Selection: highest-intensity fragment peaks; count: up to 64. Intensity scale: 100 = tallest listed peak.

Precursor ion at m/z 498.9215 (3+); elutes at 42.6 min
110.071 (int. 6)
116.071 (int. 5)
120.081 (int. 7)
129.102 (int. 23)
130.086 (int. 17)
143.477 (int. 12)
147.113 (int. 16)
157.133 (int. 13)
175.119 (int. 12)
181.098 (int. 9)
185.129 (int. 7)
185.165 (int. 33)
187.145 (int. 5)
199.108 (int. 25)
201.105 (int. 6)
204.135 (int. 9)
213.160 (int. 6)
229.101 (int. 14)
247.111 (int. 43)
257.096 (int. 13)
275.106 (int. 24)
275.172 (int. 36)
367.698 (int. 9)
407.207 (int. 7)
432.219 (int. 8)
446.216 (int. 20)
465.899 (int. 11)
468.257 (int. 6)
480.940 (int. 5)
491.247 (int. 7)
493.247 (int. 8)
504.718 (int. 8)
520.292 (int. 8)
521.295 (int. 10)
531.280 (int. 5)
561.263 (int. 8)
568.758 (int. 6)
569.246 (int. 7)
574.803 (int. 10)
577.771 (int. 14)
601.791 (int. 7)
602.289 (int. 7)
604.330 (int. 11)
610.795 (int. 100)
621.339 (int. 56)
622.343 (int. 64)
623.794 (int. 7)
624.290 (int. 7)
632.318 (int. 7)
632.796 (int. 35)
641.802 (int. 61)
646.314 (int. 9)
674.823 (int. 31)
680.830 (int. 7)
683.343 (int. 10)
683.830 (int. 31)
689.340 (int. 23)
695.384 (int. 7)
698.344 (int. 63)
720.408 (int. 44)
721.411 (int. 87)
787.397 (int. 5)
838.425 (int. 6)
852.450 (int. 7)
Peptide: VLQAQALELTDAGK plus a calcium ion in place of two protons (+37.947 Da), site not determined
Certainty: probable
Protein: Mitotic chromosome and X-chromosome-associated protein mix-1 (mix-1, Q09591); Position in protein: 1199-1212
Labelled peaks:
| m/z | ion |
|---|---|
| 698.344 | y13++ |
| 641.802 | y12++ |
| 275.172 | y3+ |
| 632.796 | y12-H2O++ |
| 185.165 | a2+ |
| 129.102 | y1-H2O+ |
| 689.340 | y13-H2O++ |
| 130.086 | y1-NH3+ |
| 147.113 | y1+ |
| 577.771 | y11++ |
| 604.330 | y6+ |
| 465.899 | y13+++ |
| 204.135 | y2+ |
| 493.247 | prec-NH3+++ |
| 491.247 | y5+ |
| 213.160 | b2+ |

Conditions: The specimen is from Caenorhabditis elegans. Recorded for this sample: treatment: BS3 cross-linking; dose: 0.5 mM BS3; extract: in-gel trypsin digest of cross-linked bands. The protease used was trypsin. Spectra were acquired on Orbitrap Ascend.